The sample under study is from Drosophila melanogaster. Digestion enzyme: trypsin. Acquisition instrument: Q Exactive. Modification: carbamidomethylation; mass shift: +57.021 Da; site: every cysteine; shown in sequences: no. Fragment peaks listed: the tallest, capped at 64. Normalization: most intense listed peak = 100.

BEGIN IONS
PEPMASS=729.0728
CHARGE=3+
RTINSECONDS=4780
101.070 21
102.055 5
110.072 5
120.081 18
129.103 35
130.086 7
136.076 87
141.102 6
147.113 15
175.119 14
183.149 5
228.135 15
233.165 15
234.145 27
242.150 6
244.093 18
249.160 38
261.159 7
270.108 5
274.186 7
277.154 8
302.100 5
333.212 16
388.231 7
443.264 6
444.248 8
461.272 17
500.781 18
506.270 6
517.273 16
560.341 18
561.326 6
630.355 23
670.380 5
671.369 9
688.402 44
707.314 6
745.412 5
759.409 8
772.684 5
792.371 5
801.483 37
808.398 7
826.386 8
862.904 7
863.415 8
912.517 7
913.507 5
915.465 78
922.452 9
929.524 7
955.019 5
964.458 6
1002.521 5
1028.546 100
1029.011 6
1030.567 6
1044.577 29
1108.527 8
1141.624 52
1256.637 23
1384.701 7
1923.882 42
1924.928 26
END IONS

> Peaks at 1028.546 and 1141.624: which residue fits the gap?
The two peaks differ by 113.078; this matches leucine or isoleucine (L/I), residue mass 113.084.

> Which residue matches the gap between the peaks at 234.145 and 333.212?
The two peaks differ by 99.067; this matches valine (V), residue mass 99.068.

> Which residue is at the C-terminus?
Lysine, K.

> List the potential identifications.
YLQRPQELLDQIQVQVSK 0.99

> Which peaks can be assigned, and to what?
101.070 Imm-Q, 102.055 Imm-E, 129.103 y1-H2O, 130.086 y1-NH3, 136.076 Imm-Y, 147.113 y1, 228.135 internal-QV, 234.145 y2, 242.150 internal-LQ, 244.093 internal-DQ, 249.160 a2, 277.154 b2, 333.212 y3, 443.264 y4-H2O, 444.248 y4-NH3, 461.272 y4, 506.270 b8-NH3++, 560.341 y5, 561.326 b4, 670.380 y6-H2O, 671.369 y6-NH3, 688.402 y6, 801.483 y7, 912.517 y8-NH3, 915.465 b7, 929.524 y8, 955.019 y16++, 1028.546 b8, 1044.577 y9, 1141.624 b9, 1384.701 b11